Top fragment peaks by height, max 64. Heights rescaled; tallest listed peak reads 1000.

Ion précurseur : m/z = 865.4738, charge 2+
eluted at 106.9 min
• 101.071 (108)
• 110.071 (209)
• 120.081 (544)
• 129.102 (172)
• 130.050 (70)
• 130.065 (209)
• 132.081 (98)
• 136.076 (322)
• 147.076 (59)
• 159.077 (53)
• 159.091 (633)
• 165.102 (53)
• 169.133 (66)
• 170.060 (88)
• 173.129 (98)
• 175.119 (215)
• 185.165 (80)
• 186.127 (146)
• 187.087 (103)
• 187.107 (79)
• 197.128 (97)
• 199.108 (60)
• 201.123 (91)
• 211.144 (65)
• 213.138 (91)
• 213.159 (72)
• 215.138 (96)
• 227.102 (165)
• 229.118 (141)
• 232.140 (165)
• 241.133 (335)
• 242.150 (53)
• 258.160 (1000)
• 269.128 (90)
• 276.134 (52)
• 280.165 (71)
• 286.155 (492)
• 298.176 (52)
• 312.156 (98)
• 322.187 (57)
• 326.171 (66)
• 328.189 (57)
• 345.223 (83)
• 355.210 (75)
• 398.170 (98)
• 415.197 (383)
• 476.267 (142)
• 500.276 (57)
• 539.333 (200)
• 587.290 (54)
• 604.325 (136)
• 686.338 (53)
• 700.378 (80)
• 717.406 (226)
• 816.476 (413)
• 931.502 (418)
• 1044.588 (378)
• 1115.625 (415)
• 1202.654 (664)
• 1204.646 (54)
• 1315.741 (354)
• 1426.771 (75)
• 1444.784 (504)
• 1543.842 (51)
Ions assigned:
258.16: a2
1202.65: y11
159.09: Imm-W
1444.78: y13
286.16: b2
931.50: y8
1115.63: y10
816.48: y7
415.20: b3
1044.59: y9
1315.74: y12
717.41: y6
175.12: y1
232.14: y2
476.27: y4
229.12: internal-VE
604.33: y5
101.07: Imm-Q
173.13: internal-LS-CO
201.12: internal-LS
345.22: y3
700.38: y6-NH3
185.17: internal-VL-CO
1426.77: y13-H2O
213.16: internal-VL
328.19: internal-LDV
587.29: y5-NH3
242.15: internal-LQ
159.08: internal-SA
1543.84: y14
Rank 1: WVELSALDVLQMLGR
Probability: 90%
Next best: none in contention
Molecular formula: C78H128N20O22S
Theoretical neutral mass: 1728.9233 Da
Precursor mass error: +5.6 ppm
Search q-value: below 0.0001
Measured neutral mass: 1728.933 Da
Residues the ladder does not order: none

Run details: Sample source (organism): Drosophila melanogaster. Proteins were cut into peptides with trypsin. MS instrument: Q Exactive | fragmentation: HCD.